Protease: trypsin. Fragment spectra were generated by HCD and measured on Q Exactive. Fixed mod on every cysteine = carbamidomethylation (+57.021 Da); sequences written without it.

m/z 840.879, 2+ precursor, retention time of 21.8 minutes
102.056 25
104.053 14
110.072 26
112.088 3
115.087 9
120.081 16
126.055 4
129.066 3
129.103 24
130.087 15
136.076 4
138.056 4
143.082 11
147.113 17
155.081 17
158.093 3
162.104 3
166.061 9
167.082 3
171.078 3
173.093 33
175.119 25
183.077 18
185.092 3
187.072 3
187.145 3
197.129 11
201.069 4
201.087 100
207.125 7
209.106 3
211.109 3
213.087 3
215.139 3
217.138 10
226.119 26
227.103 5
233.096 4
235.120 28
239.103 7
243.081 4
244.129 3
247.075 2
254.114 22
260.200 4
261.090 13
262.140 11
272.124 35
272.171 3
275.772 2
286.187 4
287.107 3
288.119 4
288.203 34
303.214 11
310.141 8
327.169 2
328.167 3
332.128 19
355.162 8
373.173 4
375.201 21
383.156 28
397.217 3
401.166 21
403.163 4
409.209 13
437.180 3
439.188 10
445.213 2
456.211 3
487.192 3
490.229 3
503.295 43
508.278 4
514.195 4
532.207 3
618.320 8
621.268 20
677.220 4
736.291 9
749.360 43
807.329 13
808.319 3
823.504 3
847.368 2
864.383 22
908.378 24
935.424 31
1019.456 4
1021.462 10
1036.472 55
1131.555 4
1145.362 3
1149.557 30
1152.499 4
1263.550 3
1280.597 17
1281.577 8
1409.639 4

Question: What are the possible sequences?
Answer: EAAEMLTADMDAERK (prob. 0.99)

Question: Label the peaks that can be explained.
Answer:
- a1, 102.06
- Imm-M, 104.05
- Imm-R-NH3, 112.09
- int AA-CO, 115.09
- y1-H2O, 129.10
- y1-NH3, 130.09
- int AA, 143.08
- y1, 147.11
- a2, 173.09
- b2-H2O, 183.08
- int AD, 187.07
- int LT-CO, 187.15
- int LT-H2O, 197.13
- b2, 201.09
- int LT, 215.14
- int EM-CO, 233.10
- int EM-H2O, 243.08
- a3, 244.13
- int DM, 247.08
- b3-H2O, 254.11
- int EM, 261.09
- b3, 272.12
- y2-NH3, 286.19
- int TAD, 288.12
- y2, 303.21
- int AEM, 332.13
- a4, 373.17
- b4-H2O, 383.16
- b4, 401.17
- int AAEM, 403.16
- int AEML, 445.21
- y4, 503.30
- b5-H2O, 514.20
- b5, 532.21
- y5, 618.32
- y6, 749.36
- y7-NH3, 847.37
- y7, 864.38
- y8, 935.42
- y9, 1036.47
- y10-H2O, 1131.56
- y10, 1149.56
- y11, 1280.60
- y12, 1409.64

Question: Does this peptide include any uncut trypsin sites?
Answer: The count is 1, after R14.

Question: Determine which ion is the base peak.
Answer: The peak at m/z 201.087 belongs to b2, i.e. the first 2 residues (EA), charge 1+.